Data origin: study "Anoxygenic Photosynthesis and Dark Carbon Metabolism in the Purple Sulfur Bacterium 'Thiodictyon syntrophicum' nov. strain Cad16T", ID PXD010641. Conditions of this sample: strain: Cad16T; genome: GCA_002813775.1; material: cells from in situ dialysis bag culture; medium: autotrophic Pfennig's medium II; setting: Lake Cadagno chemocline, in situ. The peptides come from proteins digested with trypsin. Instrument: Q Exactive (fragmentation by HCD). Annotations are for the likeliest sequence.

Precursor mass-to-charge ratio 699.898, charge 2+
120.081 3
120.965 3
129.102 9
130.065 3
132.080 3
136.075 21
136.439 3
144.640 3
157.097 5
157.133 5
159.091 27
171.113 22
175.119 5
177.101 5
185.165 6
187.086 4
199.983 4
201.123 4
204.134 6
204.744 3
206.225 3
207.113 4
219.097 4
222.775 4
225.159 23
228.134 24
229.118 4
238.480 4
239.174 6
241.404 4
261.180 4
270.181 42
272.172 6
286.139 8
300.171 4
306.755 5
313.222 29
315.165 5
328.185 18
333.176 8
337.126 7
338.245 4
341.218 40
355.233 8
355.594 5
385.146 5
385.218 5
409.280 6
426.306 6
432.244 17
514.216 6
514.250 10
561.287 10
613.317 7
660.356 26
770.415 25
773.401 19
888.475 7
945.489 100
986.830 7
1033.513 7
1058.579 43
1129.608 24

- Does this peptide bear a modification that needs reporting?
  No, none to report.

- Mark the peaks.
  {"945.489": "y9", "1058.579": "y10", "270.181": "b3", "341.218": "b4", "313.222": "a4", "660.356": "y6", "1129.608": "y11", "228.134": "GVA internal", "171.113": "b2", "328.185": "DIV internal", "432.244": "y4", "561.287": "y5", "129.102": "y1-H2O", "333.176": "y3", "286.139": "IGD internal", "888.475": "y8", "204.134": "y2", "157.097": "GV internal", "315.165": "y3-H2O", "201.123": "DI-CO internal", "229.118": "DI internal"}

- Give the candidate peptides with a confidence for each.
  LGVAIGDIVEVEGK
Match probability: 99%

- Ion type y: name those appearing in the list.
  y2, y3, y4, y5, y6, y8, y9, y10 and y11.

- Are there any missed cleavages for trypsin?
  None present.